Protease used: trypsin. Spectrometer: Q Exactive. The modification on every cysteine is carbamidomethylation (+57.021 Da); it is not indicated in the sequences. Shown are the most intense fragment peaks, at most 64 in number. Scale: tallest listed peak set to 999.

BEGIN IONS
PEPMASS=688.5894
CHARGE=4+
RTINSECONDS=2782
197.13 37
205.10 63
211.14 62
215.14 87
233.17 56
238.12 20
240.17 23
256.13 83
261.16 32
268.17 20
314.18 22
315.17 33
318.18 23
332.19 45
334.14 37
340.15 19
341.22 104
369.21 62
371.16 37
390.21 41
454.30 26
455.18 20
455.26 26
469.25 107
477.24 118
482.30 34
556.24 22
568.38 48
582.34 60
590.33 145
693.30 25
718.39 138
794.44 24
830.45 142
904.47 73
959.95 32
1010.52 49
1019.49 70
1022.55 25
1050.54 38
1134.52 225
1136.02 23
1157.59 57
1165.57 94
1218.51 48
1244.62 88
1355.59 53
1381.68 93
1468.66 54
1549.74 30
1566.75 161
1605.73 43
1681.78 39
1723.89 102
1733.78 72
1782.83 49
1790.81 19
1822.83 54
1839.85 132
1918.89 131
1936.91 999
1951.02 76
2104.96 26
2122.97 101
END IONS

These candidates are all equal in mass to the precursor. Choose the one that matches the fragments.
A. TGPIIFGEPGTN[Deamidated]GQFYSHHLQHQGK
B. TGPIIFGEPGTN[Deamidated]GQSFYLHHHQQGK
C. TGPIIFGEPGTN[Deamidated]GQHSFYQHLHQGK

Best fit: C

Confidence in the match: high, 95%
Assigned peaks: 205.10 -> internal FG, 211.14 -> internal PI, 233.17 -> internal IF-CO, 238.12 -> b3-H2O, 256.13 -> b3, 261.16 -> internal IF, 268.17 -> internal GPI, 314.18 -> y3-H2O, 315.17 -> y3-NH3, 318.18 -> internal IFG, 332.19 -> y3, 334.14 -> internal FGE, 341.22 -> a4, 369.21 -> b4, 371.16 -> internal PGTN[Deamidated], 454.30 -> a5, 469.25 -> y4, 482.30 -> b5, 556.24 -> internal PGTN[Deamidated]GQ, 582.34 -> y5, 959.95 -> y17-H2O^2, 1010.52 -> y8, 1157.59 -> y9, 1244.62 -> y10, 1381.68 -> y11, 1549.74 -> y13-NH3, 1566.75 -> y13, 1681.78 -> y14, 1782.83 -> y15, 1822.83 -> y16-NH3, 1839.85 -> y16, 1918.89 -> y17-H2O, 1936.91 -> y17, 2104.96 -> y19-H2O, 2122.97 -> y19